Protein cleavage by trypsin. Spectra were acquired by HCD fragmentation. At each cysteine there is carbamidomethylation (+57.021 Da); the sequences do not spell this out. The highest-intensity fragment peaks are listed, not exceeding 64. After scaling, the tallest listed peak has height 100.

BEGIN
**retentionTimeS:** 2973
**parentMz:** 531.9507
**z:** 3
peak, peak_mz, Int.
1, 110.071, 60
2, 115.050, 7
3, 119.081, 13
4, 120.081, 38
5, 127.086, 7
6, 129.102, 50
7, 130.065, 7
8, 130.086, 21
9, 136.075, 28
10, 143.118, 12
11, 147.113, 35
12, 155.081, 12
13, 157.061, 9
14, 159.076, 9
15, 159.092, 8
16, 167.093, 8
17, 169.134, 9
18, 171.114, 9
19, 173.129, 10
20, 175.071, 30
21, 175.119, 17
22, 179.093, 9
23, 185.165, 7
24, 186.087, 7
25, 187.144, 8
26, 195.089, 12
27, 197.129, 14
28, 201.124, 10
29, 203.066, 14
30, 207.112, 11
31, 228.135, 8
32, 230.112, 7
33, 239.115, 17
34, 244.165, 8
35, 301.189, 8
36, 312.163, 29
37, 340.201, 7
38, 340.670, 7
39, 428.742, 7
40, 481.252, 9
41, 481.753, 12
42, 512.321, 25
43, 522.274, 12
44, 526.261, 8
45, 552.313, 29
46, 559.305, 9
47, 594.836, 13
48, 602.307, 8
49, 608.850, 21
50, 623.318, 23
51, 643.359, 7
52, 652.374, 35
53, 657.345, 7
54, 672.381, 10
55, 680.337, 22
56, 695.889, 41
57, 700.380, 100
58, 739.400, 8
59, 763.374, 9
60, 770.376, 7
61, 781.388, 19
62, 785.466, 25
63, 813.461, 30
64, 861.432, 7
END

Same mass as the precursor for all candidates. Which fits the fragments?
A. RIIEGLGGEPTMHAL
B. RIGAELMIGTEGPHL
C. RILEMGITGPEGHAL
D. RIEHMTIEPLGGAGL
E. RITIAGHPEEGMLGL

C
Matching b and y ions: 2 for A, 0 for B, 11 for C, 0 for D and 0 for E.

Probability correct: 99%
Peak annotations: y3 +HAL = 340.201 | y5 +EG = 526.261 | y6 +P = 623.318 | y6 2+ = 312.163 | y7 +G = 680.337 | y7 2+ = 340.670 | y8 +T = 781.388 | b4 = 512.321 | b5 +M = 643.359 | b6 +G = 700.380 | b7 +I = 813.461 | y8-H2O = 763.374 | b2-NH3 2+ = 127.086 | a7 = 785.466 | Imm-H = 110.071